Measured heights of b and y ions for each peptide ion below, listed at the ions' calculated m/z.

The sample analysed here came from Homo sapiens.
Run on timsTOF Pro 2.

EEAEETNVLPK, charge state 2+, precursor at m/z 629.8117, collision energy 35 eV
244.166 <6191> [y_2] 357.250 <10000> [y_3] 671.409 <5479> [y_6] 800.451 <3452> [y_7] 902.374 <7500> [b_8] 929.494 <2620> [y_8] 1000.531 <7739> [y_9]

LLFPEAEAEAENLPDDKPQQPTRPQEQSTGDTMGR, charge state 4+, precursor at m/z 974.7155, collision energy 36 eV
374.244 <7021> [b_3] 471.297 <5317> [b_4] 600.339 <5532> [b_5] 671.376 <958> [b_6] 737.325 <4468> [y_7] 871.456 <6274> [b_8] 1007.474 <10000> [y_18²⁺]

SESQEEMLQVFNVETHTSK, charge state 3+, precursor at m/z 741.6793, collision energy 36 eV
304.114 <5371> [b_3] 472.251 <1642> [y_4] 531.764 <6938> [y_9²⁺] 561.215 <5747> [b_5] 573.299 <6641> [y_5] 581.299 <6641> [y_10²⁺] 645.328 <7163> [y_11²⁺] 701.870 <5747> [y_12²⁺] 702.342 <10000> [y_6] 801.410 <4775> [y_7]
821.298 <4104> [b_7] 831.911 <4104> [y_14²⁺] 896.433 <5000> [y_15²⁺] 915.453 <7090> [y_8] 934.382 <2837> [b_8] 960.462 <4402> [y_16²⁺] 1003.978 <3955> [y_17²⁺] 1062.521 <5972> [y_9] 1161.590 <2090> [y_10] 1289.648 <2090> [y_11]
1402.733 <3059> [y_12] 1533.773 <4031> [y_13]

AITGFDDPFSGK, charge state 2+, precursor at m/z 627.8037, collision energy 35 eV
490.266 <10000> [b_5] 535.287 <5166> [y_5] 650.314 <5918> [y_6] 765.341 <5752> [y_7] 912.410 <3167> [y_8] 969.431 <5498> [y_9] 1070.479 <2666> [y_10]

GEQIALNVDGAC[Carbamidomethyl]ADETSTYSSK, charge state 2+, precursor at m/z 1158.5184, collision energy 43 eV
428.214 <6914> [b_4] 499.251 <9360> [b_5] 612.335 <2659> [b_6] 726.378 <6382> [b_7] 825.446 <8086> [b_8] 940.473 <2659> [b_9] 1068.532 <10000> [b_11] 1248.505 <4468> [y_11] 1590.659 <958> [y_15]

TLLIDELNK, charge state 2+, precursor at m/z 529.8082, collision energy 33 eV
261.156 <6958> [y_2] 374.240 <6172> [y_3] 503.282 <7563> [y_4] 556.334 <4175> [b_5] 618.309 <10000> [y_5] 731.393 <6606> [y_6] 844.477 <3914> [y_7]

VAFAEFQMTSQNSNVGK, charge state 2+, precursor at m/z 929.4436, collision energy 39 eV
303.203 <6938> [y_3] 318.181 <10000> [b_3] 389.218 <5854> [b_4] 518.261 <6128> [b_5] 618.321 <8110> [y_6] 665.329 <4504> [b_6] 746.379 <7388> [y_7] 793.388 <2252> [b_7] 833.411 <2793> [y_8] 924.428 <7568> [b_8]
934.459 <4055> [y_9] 1025.476 <5767> [b_9] 1065.499 <3513> [y_10] 1112.508 <1982> [b_10] 1193.558 <811> [y_11] 1340.626 <4595> [y_12] 1354.610 <1711> [b_12] 1469.669 <901> [y_13] 1540.706 <1171> [y_14]

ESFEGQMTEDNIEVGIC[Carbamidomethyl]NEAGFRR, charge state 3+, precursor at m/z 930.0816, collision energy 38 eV
364.150 <3184> [b_3] 493.193 <2339> [b_4] 505.235 <4031> [y_8²⁺] 561.777 <3035> [y_9²⁺] 678.273 <3083> [b_6] 704.344 <4626> [y_12²⁺] 760.886 <1891> [y_13²⁺] 809.313 <3235> [b_7] 910.361 <2140> [b_8] 939.942 <3481> [y_16²⁺]
990.466 <3135> [y_17²⁺] 1055.986 <2488> [y_18²⁺] 1120.015 <2040> [y_19²⁺] 1148.526 <10000> [y_20²⁺] 1213.047 <2588> [y_21²⁺] 1330.097 <2686> [y_23²⁺]

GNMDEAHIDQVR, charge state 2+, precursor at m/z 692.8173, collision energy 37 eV
303.112 <10000> [b_3] 402.246 <5952> [y_3] 517.273 <6309> [y_4] 547.182 <6787> [b_5] 630.357 <7739> [y_5] 755.278 <4880> [b_7] 767.416 <5479> [y_6] 838.453 <7500> [y_7] 967.496 <8096> [y_8] 1082.522 <6431> [y_9]
1111.447 <2976> [b_10]

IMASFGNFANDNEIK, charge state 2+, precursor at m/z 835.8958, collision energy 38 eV
245.132 <5688> [b_2] 260.197 <4836> [y_2] 316.169 <5815> [b_3] 403.201 <5488> [b_4] 503.282 <3987> [y_4] 607.291 <3660> [b_6] 618.309 <3333> [y_5] 721.334 <2876> [b_7] 732.352 <10000> [y_6] 803.389 <7451> [y_7]
868.402 <1242> [b_8] 950.458 <3203> [y_8] 1064.501 <1372> [y_9] 1121.522 <4443> [y_10] 1268.591 <4575> [y_11] 1355.623 <1765> [y_12] 1426.660 <7646> [y_13]

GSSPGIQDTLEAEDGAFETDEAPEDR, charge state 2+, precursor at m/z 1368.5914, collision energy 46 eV
516.241 <5000> [y_4] 587.278 <9546> [y_5] 716.321 <10000> [y_6] 1061.438 <8638> [y_9] 1208.507 <6816> [y_10] 1400.618 <8940> [b_14] 1451.592 <10000> [y_13] 1457.639 <4546> [b_15]

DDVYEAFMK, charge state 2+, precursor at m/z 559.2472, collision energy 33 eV
231.061 <1495> [b_2] 278.153 <3879> [y_2] 330.130 <1636> [b_3] 425.222 <2991> [y_3] 496.259 <6587> [y_4] 622.235 <3037> [b_5] 625.301 <10000> [y_5] 788.365 <6729> [y_6] 887.433 <421> [y_7] 971.382 <3179> [b_8]
1002.460 <1309> [y_8]

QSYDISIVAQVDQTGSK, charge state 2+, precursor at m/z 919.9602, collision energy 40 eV
234.145 <5547> [y_2] 379.161 <4546> [b_3] 392.214 <3818> [y_4] 494.188 <4727> [b_4] 520.273 <8545> [y_5] 607.272 <9092> [b_5] 635.299 <8545> [y_6] 694.304 <4363> [b_6] 734.368 <4910> [y_7] 807.388 <6089> [b_7]
862.427 <4910> [y_8] 906.457 <8091> [b_8] 933.464 <3635> [y_9] 977.494 <1909> [b_9] 1032.532 <10000> [y_10] 1145.616 <2000> [y_11] 1232.648 <6182> [y_12] 1345.732 <3181> [y_13]

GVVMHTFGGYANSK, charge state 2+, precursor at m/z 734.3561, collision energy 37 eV
348.188 <5068> [y_3] 419.225 <7065> [y_4] 524.265 <6265> [b_5] 625.313 <7866> [b_6] 639.310 <3201> [y_6] 696.331 <10000> [y_7] 772.381 <3066> [b_7] 843.400 <4666> [y_8] 944.447 <8667> [y_9] 1081.506 <5732> [y_10]
1120.524 <3999> [b_11] 1234.567 <8799> [b_12]